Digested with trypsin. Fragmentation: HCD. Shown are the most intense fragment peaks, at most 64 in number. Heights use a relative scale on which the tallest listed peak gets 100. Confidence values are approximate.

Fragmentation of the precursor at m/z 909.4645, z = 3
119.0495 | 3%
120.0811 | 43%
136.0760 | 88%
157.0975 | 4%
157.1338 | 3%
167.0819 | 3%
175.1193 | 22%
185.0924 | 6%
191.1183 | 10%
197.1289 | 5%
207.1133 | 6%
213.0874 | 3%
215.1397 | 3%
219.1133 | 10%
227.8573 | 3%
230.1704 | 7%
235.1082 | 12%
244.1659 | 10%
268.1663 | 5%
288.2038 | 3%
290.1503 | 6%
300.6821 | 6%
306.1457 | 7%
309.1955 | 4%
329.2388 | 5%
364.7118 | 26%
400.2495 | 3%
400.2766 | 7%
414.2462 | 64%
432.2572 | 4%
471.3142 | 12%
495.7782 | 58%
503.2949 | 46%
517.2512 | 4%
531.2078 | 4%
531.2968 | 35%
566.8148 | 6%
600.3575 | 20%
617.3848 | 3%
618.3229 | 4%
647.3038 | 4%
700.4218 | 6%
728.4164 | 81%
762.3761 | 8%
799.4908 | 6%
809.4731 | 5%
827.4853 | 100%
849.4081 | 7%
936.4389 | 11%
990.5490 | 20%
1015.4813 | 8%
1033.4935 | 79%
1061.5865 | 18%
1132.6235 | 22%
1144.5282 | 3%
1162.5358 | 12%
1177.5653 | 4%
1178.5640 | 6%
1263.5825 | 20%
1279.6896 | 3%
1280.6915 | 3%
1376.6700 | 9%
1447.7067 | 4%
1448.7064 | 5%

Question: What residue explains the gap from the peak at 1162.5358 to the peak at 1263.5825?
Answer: The difference is 101.0467, which corresponds to threonine (T), residue mass 101.0477.

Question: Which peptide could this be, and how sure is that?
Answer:
1. [+229.1629]-VAAEQVYAAFALTEPSSGSDAGSIR (prob. 0.99)

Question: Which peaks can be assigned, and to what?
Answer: 175.1193 y1+, 288.2038 y2+, 432.2572 y4+, 503.2949 y5+, 618.3229 y6+, 762.3761 y8+, 849.4081 y9+, 936.4389 y10+, 1033.4935 y11+, 517.2512 y11++, 1162.5358 y12+, 1263.5825 y13+, 1376.6700 y14+, 1447.7067 y15+, 329.2388 b1+, 400.2766 b2+, 471.3142 b3+, 600.3575 b4+, 728.4164 b5+, 827.4853 b6+, 990.5490 b7+, 1061.5865 b8+, 1132.6235 b9+, 1279.6896 b10+, 414.2462 y4-H2O+, 1015.4813 y11-H2O+, 1144.5282 y12-H2O+, 809.4731 b6-H2O+, 700.4218 a5+, 799.4908 a6+, 157.0975 internal-PS-CO, 167.0819 internal-PS-H2O, 185.0924 internal-PS, 191.1183 internal-AF-CO, 197.1289 internal-LT-H2O, 207.1133 internal-YA-CO, 215.1397 internal-LT, 219.1133 internal-AF, 235.1082 internal-YA, 290.1503 internal-AAF, 306.1457 internal-YAA, 531.2078 internal-PSSGSD, 120.0811 immonium F, 136.0760 immonium Y, 230.1704 whole tag, 1280.6915 b10+ M+1, 1448.7064 y15+ M+1

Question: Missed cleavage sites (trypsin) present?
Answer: Missed sites: 0.